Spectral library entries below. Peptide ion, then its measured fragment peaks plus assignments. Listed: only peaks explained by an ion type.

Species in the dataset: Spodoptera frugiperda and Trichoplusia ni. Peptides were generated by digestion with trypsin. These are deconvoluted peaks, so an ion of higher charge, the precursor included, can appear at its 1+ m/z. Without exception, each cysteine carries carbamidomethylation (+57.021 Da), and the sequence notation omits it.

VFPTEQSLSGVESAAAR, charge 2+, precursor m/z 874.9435
120.081:9 F immonium
171.113:9 internal PT-CO
175.119:9 y(1)
181.097:7 internal PT-H2O
199.108:11 internal PT
219.150:12 a(2)
231.098:2 internal TE
240.098:1 internal EQ-H2O
246.158:1 y(2)
247.144:6 b(2)
258.107:1 internal EQ
310.139:12 internal PTE-H2O
317.193:1 y(3)
328.151:14 internal PTE
345.177:5 internal SLSG
359.156:2 internal TEQ
388.231:2 y(4)
456.209:15 internal PTEQ
475.265:10 y(5)
543.240:7 internal PTEQS
579.302:1 y(12)-H2O^2
604.306:21 y(6)
656.326:2 internal PTEQSL
703.370:6 y(7)
760.396:46 y(8)
829.417:2 y(9)-H2O
847.428:79 y(9)
960.510:37 y(10)
1029.537:2 y(11)-H2O
1047.544:73 y(11)
1157.600:4 y(12)-H2O
1158.578:6 y(12)-NH3
1175.603:49 y(12)
1286.624:5 y(13)-H2O
1304.649:26 y(13)
1405.697:26 y(14)
1415.677:6 b(14)-NH3
1484.726:17 y(15)-H2O
1502.748:100 y(15)
1649.826:15 y(16)
Probability correct: 0.99

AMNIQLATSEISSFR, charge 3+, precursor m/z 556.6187
120.081:3 F immonium
175.090:30 a(2)
175.119:13 y(1)
189.087:4 internal TS
200.140:14 internal NI-CO
203.085:12 b(2)
217.083:5 internal SE
228.134:5 internal NI
242.150:9 internal IQ
246.091:2 internal MN
317.127:27 b(3)
356.194:12 internal NIQ
409.221:14 y(3)
430.213:14 b(4)
469.278:3 internal NIQL
496.252:100 y(4)
540.264:46 b(5)-H2O
547.283:5 y(10)-NH3^2
558.273:15 b(5)
609.336:71 y(5)
654.330:4 b(6)-NH3
671.360:13 b(6)
738.381:31 y(6)
742.397:3 b(7)
825.412:53 y(7)
926.460:49 y(8)
979.492:6 y(9)-H2O
980.476:4 y(9)-NH3
997.501:21 y(9)
Probability correct: 0.99

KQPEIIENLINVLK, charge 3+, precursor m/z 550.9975
129.103:7 y(1)-H2O
147.113:10 y(1)
227.104:13 internal PE
260.198:9 y(2)
327.203:21 internal INV
340.186:13 internal PEI
473.310:32 y(4)
483.257:26 b(4)
579.318:37 b(5)-NH3
582.312:7 internal PEIIE
586.390:63 y(5)
596.343:100 b(5)
699.476:25 y(6)
709.429:36 b(6)
813.513:51 y(7)
838.469:7 b(7)
925.551:19 y(8)-NH3
942.568:11 y(8)
952.514:28 b(8)
Probability correct: 0.99

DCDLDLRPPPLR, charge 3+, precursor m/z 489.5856
175.119:12 y(1)
248.070:5 a(2)
276.065:7 b(2)
290.185:2 y(5)^2
368.235:2 y(6)^2
391.094:2 b(3)
579.364:20 y(5)
587.337:2 y(10)-H2O^2
676.365:5 y(11)^2
848.546:71 y(7)
963.579:23 y(8)
1076.659:30 y(9)
1191.684:100 y(10)
Probability correct: 0.99